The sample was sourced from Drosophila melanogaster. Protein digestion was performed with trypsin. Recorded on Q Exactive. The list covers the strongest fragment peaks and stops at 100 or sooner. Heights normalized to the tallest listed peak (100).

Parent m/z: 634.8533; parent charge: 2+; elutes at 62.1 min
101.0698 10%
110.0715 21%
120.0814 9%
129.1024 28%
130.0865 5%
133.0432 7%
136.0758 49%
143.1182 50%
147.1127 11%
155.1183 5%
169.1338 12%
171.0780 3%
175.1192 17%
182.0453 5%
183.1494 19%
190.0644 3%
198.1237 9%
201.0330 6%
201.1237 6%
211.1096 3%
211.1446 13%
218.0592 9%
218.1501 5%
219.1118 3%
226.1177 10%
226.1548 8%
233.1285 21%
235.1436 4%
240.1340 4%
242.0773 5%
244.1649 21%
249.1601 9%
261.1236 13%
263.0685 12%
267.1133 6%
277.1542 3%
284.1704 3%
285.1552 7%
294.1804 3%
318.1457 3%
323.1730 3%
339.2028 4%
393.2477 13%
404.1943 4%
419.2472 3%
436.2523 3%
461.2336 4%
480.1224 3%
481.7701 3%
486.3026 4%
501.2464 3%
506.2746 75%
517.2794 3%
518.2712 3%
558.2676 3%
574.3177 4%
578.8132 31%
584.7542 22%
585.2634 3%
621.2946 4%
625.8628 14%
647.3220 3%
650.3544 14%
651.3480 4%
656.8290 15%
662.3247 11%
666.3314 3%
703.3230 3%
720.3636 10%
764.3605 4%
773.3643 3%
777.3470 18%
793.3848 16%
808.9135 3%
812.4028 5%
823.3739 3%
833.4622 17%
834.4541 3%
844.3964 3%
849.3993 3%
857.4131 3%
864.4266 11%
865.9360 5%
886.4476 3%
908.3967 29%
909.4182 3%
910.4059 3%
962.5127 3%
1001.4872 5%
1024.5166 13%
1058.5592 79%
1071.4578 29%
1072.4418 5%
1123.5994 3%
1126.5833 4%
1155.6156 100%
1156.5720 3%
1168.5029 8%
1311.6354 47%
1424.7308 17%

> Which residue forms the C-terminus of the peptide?
Arginine (R).

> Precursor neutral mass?
The value is 1267.692 Da, the product of (m/z − 1.00728) and 2.

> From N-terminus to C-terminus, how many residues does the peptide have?
Residues: 11.

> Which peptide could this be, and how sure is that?
IPPQLVDPYAR
P(correct): 99%

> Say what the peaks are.
175.1192 is y1, 506.2746 is y4, 621.2946 is y5, 720.3636 is y6, 833.4622 is y7, 1058.5592 is y9, 1155.6156 is y10, 211.1446 is b2, 436.2523 is b4, 183.1494 is a2, 323.1730 is int(PPQ), 339.2028 is int(PQL), 650.3544 is int(PPQLVD), 101.0698 is imm. Q, 136.0758 is imm. Y
Likely also present: GC[+57.0215]DM[+15.9949]LPVNHAFELC[+57.0215]PK, charge 3, m/z 635.29; its peaks: 147.1127 is y1, 218.0592 is b2, 244.1649 is y2, 404.1943 is y3, 480.1224 is b4, 517.2794 is y4, 864.4266 is y7, 1001.4872 is y8, 1424.7308 is y12